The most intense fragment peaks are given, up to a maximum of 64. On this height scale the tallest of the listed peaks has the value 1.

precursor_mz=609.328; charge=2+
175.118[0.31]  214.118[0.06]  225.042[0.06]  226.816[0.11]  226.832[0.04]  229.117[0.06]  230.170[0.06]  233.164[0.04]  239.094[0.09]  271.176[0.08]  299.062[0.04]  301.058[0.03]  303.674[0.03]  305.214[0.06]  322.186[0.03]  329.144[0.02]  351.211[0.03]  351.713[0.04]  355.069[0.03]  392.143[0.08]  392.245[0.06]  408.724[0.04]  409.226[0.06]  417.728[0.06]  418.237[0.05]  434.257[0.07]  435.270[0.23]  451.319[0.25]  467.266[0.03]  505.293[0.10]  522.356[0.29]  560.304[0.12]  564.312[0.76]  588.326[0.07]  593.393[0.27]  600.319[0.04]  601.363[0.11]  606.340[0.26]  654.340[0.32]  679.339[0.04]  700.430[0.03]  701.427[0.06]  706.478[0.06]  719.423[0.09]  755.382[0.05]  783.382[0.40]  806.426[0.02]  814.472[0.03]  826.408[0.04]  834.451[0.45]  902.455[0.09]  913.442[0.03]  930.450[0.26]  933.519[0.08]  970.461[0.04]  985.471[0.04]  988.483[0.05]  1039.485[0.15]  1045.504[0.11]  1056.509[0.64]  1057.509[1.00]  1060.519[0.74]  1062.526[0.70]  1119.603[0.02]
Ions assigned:
  175.118 y1
  435.270 y3
  564.312 y4
  679.339 y5
  826.408 y6
  392.245 b1
  654.340 b3
  783.382 b4
  930.450 b5
  271.176 y2-NH3
  755.382 a4
  902.455 a5
  600.319 precursor-H2O(2+)
  392.143 FDE internal
  305.214 intact tag
Sequence: [+304.2071]-SFDEFIR (confidence 99%)
PTMs: a TMTpro tag on the N-terminus
Chemical formula: C50[13C]7H85N11[15N]2O16
Bond coverage: 6 of 6
Protein match: Phosphatidate phosphatase APP1 catalytic domain-containing protein (Bd1034, Q6MP33)
Residues: 287-293
Species: Bdellovibrio bacteriovorus
Precursor neutral mass: 1216.641 Da
Likely interfering peptide: [+304.2071]-EATIDVNALAAK[+304.2071] [z=3] - y1 451.319, b2 505.293, y2 522.356, y3 593.393, b3 606.340, y4 706.478, b4 719.423, b5 834.451, b6 933.519

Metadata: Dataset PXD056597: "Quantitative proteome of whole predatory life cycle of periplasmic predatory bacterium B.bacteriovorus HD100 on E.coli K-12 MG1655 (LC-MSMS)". organism=Bdellovibrio bacteriovorus HD100. Sample details: strain: HD100 and K-12 MG1655; material: cell pellet; genotype: wild type; medium: Ca/HEPES buffer. Proteolysis was carried out with trypsin. Spectrometer: Orbitrap Fusion Lumos.